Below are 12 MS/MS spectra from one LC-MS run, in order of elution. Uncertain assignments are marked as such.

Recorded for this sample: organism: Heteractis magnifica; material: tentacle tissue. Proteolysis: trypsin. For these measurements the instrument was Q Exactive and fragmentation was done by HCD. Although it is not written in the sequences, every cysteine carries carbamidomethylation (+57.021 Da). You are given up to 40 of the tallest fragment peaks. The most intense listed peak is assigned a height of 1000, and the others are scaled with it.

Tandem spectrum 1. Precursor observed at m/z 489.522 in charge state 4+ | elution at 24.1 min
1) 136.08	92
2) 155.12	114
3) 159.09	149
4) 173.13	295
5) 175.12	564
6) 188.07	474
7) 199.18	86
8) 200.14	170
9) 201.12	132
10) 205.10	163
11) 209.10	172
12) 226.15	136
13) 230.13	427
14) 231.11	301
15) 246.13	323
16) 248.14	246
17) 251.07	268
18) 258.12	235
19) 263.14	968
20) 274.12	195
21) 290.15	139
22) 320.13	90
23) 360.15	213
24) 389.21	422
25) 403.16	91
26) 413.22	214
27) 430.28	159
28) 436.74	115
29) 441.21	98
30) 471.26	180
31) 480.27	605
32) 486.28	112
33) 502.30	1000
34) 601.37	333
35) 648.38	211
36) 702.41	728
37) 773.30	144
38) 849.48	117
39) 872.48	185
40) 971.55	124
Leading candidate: no peptide assigned
Measured neutral mass: 1954.059 Da

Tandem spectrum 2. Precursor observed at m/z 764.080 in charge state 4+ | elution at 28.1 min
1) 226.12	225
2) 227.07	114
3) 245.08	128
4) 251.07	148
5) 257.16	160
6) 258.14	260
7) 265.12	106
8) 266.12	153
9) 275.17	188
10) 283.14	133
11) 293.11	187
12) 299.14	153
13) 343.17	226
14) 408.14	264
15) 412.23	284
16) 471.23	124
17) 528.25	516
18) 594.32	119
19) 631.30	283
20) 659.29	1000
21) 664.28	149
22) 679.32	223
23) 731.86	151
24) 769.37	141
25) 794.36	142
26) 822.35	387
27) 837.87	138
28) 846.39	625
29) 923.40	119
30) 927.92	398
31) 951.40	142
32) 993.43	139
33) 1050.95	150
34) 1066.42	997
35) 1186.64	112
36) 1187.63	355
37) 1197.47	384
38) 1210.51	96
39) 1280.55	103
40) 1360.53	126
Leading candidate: RADQGMYEDMYYGNPYRGDNGWHQK at M+2
Estimated confidence: 0.99
Competing matches: -
Calculated monoisotopic mass: 3050.2824 Da
Measured neutral mass: 3052.291 Da (M+2 peak)
What each peak is:
275.17 → y2 +QK
412.23 → y3 +H
769.37 → y6 +NGW
679.32 → y11^2
846.39 → y14^2 +YGN
927.92 → y15^2 +Y
993.43 → y16^2 +M
1050.95 → y17^2 +D
343.17 → b3 +RAD
471.23 → b4 +Q
528.25 → b5 +G
659.29 → b6 +M
822.35 → b7 +Y
951.40 → b8 +E
1066.42 → b9 +D
1197.47 → b10 +M
1360.53 → b11 +Y
257.16 → y2-18
258.14 → y2-17
923.40 → y8-18
837.87 → y14-17^2
631.30 → a6
794.36 → a7
227.07 → ED-18 internal
245.08 → ED internal
265.12 → YE-28 internal
266.12 → HQ internal
293.11 → YE internal
408.14 → YED internal

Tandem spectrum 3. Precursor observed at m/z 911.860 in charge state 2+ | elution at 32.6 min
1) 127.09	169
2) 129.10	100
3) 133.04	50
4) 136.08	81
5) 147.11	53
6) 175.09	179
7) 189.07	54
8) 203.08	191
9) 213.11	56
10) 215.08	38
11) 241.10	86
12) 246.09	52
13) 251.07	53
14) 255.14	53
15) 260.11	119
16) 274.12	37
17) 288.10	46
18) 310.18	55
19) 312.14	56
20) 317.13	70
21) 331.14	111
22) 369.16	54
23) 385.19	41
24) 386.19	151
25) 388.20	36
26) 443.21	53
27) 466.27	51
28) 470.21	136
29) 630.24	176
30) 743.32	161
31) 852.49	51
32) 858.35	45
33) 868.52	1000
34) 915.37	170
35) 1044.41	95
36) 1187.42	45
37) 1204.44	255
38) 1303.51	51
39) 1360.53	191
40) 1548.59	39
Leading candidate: AMAGMGVCEGDLCCYK at M+1
Estimated confidence: 0.99
Competing matches: -
Calculated monoisotopic mass: 1820.7024 Da
Measured neutral mass: 1821.705 Da (M+1 peak)
What each peak is:
147.11 → y1 +K
310.18 → y2 +Y
470.21 → y3 +C
630.24 → y4 +C
743.32 → y5 +L
858.35 → y6 +D
915.37 → y7 +G
1044.41 → y8 +E
1204.44 → y9 +C
1303.51 → y10 +V
1360.53 → y11 +G
1548.59 → y13 +GM
203.08 → b2 +AM
274.12 → b3 +A
331.14 → b4 +G
129.10 → y1-18
1187.42 → y9-17
175.09 → a2
189.07 → GM internal
246.09 → GMG internal
260.11 → VC internal
317.13 → GVC internal
133.04 → imm. C(cam)
136.08 → imm. Y

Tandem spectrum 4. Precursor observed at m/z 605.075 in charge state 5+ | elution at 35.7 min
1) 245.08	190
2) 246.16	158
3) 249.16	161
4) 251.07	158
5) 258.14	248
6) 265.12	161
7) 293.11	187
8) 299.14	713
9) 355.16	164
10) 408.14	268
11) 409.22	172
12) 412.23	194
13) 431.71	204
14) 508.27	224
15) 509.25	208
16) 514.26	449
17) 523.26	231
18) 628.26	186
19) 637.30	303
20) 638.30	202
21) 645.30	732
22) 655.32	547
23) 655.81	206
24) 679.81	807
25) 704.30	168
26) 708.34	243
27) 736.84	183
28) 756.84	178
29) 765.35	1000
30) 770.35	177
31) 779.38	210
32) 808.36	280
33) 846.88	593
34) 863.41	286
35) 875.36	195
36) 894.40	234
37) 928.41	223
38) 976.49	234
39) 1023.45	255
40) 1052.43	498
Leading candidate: KADQAMYEDLYYGNPYRGDN[Deamidated]GWHQK at M+1
Estimated confidence: 0.90
Competing matches: -
Calculated monoisotopic mass: 3019.3195 Da
Measured neutral mass: 3020.339 Da (M+1 peak)
What each peak is:
412.23 → y3 +HQK
770.35 → y6 +N[Deamidated]GW
679.81 → y11^2
736.84 → y12^2 +N
765.35 → y13^2 +G
846.88 → y14^2 +Y
928.41 → y15^2 +Y
514.26 → b5
645.30 → b6 +M
808.36 → b7 +Y
1052.43 → b9 +ED
258.14 → y2-17
756.84 → y13-17^2
245.08 → ED internal
265.12 → YE-28 internal
293.11 → YE internal
408.14 → YED internal
704.30 → PYRGDN[Deamidated] internal

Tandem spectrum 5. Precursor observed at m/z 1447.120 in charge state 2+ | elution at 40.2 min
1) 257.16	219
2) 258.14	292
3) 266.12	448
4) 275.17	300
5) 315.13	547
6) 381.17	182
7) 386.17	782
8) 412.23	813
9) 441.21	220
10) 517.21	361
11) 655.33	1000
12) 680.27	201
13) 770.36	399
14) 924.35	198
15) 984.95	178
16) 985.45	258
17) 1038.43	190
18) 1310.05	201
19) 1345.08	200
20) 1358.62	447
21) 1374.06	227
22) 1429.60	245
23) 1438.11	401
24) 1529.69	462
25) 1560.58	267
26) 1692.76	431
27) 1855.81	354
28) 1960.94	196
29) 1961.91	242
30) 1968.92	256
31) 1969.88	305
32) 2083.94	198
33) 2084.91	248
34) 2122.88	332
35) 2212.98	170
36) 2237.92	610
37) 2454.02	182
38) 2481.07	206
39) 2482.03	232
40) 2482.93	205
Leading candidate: ADQAMYEDLYYGNPYRGDN[Deamidated]GWHQK at M+1
Estimated confidence: 0.90
Competing matches: -
Calculated monoisotopic mass: 2891.2246 Da
Measured neutral mass: 2892.225 Da (M+1 peak)
What each peak is:
275.17 → y2 +QK
412.23 → y3 +H
655.33 → y5 +GW
770.36 → y6 +N[Deamidated]
1358.62 → y11
1529.69 → y13 +GN
1692.76 → y14 +Y
1855.81 → y15 +Y
1968.92 → y16 +L
984.95 → y16^2
2083.94 → y17 +D
2212.98 → y18 +E
315.13 → b3 +ADQ
386.17 → b4 +A
517.21 → b5 +M
680.27 → b6 +Y
924.35 → b8 +ED
2122.88 → b18
2237.92 → b19 +N[Deamidated]
257.16 → y2-18
258.14 → y2-17
1345.08 → y22-17^2
1438.11 → precursor-17^2
266.12 → HQ internal
381.17 → GWH internal
985.45 → y16^2+i

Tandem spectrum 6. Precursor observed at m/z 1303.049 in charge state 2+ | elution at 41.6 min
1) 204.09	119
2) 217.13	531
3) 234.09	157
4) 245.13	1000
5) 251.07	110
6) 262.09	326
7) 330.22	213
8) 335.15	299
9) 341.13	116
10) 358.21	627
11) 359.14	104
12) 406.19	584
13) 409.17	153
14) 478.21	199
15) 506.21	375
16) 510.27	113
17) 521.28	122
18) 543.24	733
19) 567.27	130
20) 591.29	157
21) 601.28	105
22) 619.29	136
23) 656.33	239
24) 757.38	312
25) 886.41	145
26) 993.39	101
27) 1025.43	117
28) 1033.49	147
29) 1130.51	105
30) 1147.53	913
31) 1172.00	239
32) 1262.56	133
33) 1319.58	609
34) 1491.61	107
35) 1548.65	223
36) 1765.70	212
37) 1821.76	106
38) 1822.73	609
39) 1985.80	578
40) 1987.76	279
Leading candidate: CTPFIYGGCGGNGN[Deamidated]NFETLHACR at M+2
Estimated confidence: 0.90
Competing matches: -
Calculated monoisotopic mass: 2602.0788 Da
Measured neutral mass: 2604.083 Da (M+2 peak)
What each peak is:
335.15 → y2 +CR
406.19 → y3 +A
543.24 → y4 +H
656.33 → y5 +L
757.38 → y6 +T
886.41 → y7 +E
1033.49 → y8 +F
1147.53 → y9 +N
1262.56 → y10 +N[Deamidated]
1319.58 → y11 +G
262.09 → b2 +CT
359.14 → b3 +P
506.21 → b4 +F
619.29 → b5 +I
1130.51 → y9-17
341.13 → b3-18
601.28 → b5-18
234.09 → a2
478.21 → a4
591.29 → a5
217.13 → PF-28 internal
245.13 → PF internal
358.21 → PFI internal
521.28 → PFIY internal

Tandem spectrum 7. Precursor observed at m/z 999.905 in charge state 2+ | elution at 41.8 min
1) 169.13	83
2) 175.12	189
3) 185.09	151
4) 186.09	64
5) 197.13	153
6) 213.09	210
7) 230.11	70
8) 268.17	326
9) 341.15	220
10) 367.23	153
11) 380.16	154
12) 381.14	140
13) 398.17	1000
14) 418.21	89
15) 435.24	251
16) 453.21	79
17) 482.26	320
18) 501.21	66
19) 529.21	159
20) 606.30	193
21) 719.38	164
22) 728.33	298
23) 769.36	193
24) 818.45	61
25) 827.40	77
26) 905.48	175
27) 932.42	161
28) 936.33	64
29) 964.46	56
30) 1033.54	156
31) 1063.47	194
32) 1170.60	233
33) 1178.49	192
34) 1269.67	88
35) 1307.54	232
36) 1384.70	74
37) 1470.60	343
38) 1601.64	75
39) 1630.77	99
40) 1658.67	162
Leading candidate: [Delta:H(2)C(2)]-ADQGMYEDMYYGNPYR
Estimated confidence: 0.90
Competing matches: -
Calculated monoisotopic mass: 1997.7924 Da
Measured neutral mass: 1997.795 Da
What each peak is:
175.12 → y1 +R
435.24 → y3 +PY
606.30 → y5 +GN
769.36 → y6 +Y
932.42 → y7 +Y
1063.47 → y8 +M
1178.49 → y9 +D
1307.54 → y10 +E
1470.60 → y11 +Y
1601.64 → y12 +M
1658.67 → y13 +G
213.09 → b2 +[Delta:H(2)C(2)]-AD
341.15 → b3 +Q
398.17 → b4 +G
529.21 → b5 +M
418.21 → y3-17
380.16 → b4-18
381.14 → b4-17
185.09 → a2
501.21 → a5
186.09 → QG internal

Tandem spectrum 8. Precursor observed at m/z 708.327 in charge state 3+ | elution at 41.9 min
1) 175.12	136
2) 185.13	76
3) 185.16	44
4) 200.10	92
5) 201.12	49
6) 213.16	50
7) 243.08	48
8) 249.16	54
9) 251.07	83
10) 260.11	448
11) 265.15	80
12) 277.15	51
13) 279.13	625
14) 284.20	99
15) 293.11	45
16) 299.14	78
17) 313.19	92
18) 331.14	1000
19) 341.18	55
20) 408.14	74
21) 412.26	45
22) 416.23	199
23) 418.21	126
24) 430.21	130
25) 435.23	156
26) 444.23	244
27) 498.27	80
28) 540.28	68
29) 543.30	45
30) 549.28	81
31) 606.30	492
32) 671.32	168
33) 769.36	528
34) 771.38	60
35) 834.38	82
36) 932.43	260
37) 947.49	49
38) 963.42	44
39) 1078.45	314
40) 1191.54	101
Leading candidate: [Delta:H(2)C(2)]-KADQAMYEDLYYGNPYR
Estimated confidence: 0.70
Competing matches: anything else (prob. 0.30)
Measured neutral mass: 2121.959 Da
What each peak is:
175.12 → y1 +R
435.23 → y3 +PY
549.28 → y4 +N
606.30 → y5 +G
769.36 → y6 +Y
932.43 → y7 +Y
341.18 → b3 +[Delta:H(2)C(2)]-KAD
540.28 → b5 +QA
671.32 → b6 +M
834.38 → b7 +Y
963.42 → b8 +E
1078.45 → b9 +D
1191.54 → b10 +L
418.21 → y3-17
313.19 → a3
200.10 → QA internal
249.16 → LY-28 internal
277.15 → LY internal
293.11 → YE internal
331.14 → QAM internal
408.14 → YED internal

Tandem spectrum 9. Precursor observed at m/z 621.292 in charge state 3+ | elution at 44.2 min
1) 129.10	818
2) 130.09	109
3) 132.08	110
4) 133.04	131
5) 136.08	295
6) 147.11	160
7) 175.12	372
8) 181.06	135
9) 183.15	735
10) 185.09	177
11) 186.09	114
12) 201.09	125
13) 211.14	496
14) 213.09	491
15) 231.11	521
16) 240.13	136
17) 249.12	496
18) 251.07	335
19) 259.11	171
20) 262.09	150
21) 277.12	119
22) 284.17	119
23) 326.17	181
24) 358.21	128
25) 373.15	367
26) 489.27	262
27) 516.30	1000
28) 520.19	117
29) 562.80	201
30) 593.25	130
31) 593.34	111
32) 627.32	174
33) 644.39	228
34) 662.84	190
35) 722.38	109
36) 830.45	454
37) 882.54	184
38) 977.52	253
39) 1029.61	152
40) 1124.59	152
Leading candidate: none found
Measured neutral mass: 1860.854 Da

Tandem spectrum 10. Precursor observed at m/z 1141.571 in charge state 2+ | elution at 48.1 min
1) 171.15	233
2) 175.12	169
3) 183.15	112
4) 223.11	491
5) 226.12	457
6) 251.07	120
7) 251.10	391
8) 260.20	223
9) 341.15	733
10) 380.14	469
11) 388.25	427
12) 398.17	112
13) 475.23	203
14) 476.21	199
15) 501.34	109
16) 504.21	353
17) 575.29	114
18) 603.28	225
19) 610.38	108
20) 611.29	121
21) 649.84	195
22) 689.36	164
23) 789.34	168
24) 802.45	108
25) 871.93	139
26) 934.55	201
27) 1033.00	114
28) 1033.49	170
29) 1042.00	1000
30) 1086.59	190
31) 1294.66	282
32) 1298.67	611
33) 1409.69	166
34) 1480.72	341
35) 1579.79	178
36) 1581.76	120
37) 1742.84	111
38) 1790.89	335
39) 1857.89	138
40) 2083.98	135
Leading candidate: VVPQDYVAN[Deamidated]MNDRNYIGALK at M+1
Estimated confidence: 0.80
Competing matches: anything else (prob. 0.20)
Measured neutral mass: 2281.127 Da (M+1 peak)
What each peak is:
260.20 → y2 +LK
388.25 → y4 +GA
501.34 → y5 +I
934.55 → y8 +RNY
1294.66 → y11 +MND
1409.69 → y12 +N[Deamidated]
1480.72 → y13 +A
1579.79 → y14 +V
1742.84 → y15 +Y
871.93 → y15^2
1857.89 → y16 +D
1042.00 → y18^2 +PQ
1033.00 → y18-18^2
1033.49 → y18-17^2
171.15 → a2
341.15 → PQD internal
504.21 → PQDY internal
603.28 → PQDYV internal

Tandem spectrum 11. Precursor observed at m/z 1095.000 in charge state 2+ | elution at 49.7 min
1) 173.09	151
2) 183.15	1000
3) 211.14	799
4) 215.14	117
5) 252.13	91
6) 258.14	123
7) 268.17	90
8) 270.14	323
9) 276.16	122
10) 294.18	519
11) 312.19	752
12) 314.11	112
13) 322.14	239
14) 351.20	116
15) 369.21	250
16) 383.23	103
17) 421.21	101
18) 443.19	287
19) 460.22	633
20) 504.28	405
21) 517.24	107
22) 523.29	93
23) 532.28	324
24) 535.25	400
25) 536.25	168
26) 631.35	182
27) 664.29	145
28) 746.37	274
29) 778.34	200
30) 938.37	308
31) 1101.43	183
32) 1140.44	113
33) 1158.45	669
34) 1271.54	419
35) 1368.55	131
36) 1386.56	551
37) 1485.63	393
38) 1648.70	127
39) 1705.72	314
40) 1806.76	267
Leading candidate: TAPLTGYVDLGYCNEGW[Oxidation]EK
Estimated confidence: 0.75
Competing matches: anything else (prob. 0.25)
Measured neutral mass: 2187.985 Da
What each peak is:
276.16 → y2 +EK
535.25 → y4 +GW[Oxidation]
664.29 → y5 +E
778.34 → y6 +N
938.37 → y7 +C
1101.43 → y8 +Y
1158.45 → y9 +G
1271.54 → y10 +L
1386.56 → y11 +D
1485.63 → y12 +V
1648.70 → y13 +Y
1705.72 → y14 +G
1806.76 → y15 +T
173.09 → b2 +TA
270.14 → b3 +P
383.23 → b4 +L
258.14 → y2-18
460.22 → y3-18
517.24 → y4-18
1140.44 → y9-18
1368.55 → y11-18
252.13 → b3-18
523.29 → b6-18
183.15 → PL-28 internal
211.14 → PL internal
215.14 → LT internal
294.18 → PLT-18 internal
312.19 → PLT internal
322.14 → TGY internal
369.21 → PLTG internal
421.21 → TGYV internal
532.28 → PLTGY internal
631.35 → PLTGYV internal

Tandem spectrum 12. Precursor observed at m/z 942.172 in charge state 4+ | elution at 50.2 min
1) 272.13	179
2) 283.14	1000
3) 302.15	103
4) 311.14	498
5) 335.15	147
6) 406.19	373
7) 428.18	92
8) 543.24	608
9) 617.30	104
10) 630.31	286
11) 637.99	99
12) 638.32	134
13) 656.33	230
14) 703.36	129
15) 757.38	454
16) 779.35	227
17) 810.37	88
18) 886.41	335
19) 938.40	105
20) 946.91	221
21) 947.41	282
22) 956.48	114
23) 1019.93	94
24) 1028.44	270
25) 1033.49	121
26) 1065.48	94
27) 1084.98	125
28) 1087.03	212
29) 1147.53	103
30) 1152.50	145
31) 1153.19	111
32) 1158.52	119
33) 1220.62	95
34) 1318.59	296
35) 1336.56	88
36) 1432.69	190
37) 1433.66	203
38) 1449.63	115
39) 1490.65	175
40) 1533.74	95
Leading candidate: FYFDSETGKCTLFLYGGCKGN[Deamidated]GNNFETLHACR at M+1
Estimated confidence: 0.90
Competing matches: -
Calculated monoisotopic mass: 3763.6494 Da
Measured neutral mass: 3764.659 Da (M+1 peak)
What each peak is:
335.15 → y2 +CR
406.19 → y3 +A
543.24 → y4 +H
272.13 → y4^2
656.33 → y5 +L
757.38 → y6 +T
886.41 → y7 +E
1033.49 → y8 +F
1147.53 → y9 +N
1318.59 → y11 +GN
1490.65 → y13 +GN[Deamidated]
946.91 → y17^2
1028.44 → y18^2 +Y
1084.98 → y19^2 +L
1158.52 → y20^2 +F
810.37 → y21^3 +L
311.14 → b2 +FY
1336.56 → b11
1449.63 → b12 +L
938.40 → y17-17^2
1019.93 → y18-17^2
283.14 → a2
947.41 → y17^2+i